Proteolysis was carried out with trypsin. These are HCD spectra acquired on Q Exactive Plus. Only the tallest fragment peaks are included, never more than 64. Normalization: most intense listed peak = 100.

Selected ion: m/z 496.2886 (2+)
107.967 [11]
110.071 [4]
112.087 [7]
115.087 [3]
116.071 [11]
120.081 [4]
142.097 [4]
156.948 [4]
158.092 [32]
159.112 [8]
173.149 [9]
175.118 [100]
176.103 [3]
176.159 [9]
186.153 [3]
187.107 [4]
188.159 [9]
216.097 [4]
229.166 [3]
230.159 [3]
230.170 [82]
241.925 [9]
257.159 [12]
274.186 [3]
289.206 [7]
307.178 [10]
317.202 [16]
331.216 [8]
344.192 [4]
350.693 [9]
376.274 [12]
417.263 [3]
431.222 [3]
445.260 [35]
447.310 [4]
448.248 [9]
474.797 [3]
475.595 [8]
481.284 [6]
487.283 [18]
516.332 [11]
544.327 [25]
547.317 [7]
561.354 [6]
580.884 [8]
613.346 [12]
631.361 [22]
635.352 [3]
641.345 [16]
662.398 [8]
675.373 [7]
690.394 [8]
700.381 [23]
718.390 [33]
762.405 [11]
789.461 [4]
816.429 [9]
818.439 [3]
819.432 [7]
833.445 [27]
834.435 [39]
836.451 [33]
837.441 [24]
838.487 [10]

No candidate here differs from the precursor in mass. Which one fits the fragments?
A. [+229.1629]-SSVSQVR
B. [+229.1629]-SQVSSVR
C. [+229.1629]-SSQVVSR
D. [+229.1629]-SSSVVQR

Option B: [+229.1629]-SQVSSVR. Number of matched b and y ions: 5 for A, 10 for B, 4 for C and 3 for D.

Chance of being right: 99%
Ion assignments:
175.118: y1
230.170: tag ion
445.260: b2
718.390: b5
158.092: y1-NH3
544.327: b3
700.381: b5-H2O
631.361: b4
487.283: precursor-H2O(2+)
317.202: b1
613.346: b4-H2O
257.159: y2-NH3
516.332: a3
448.248: y4
159.112: int. VS-CO
690.394: a5
289.206: a1
547.317: y5
675.373: y6
112.087: imm. R-NH3
187.107: int. VS
344.192: y3-NH3
417.263: a2
431.222: y4-NH3
274.186: y2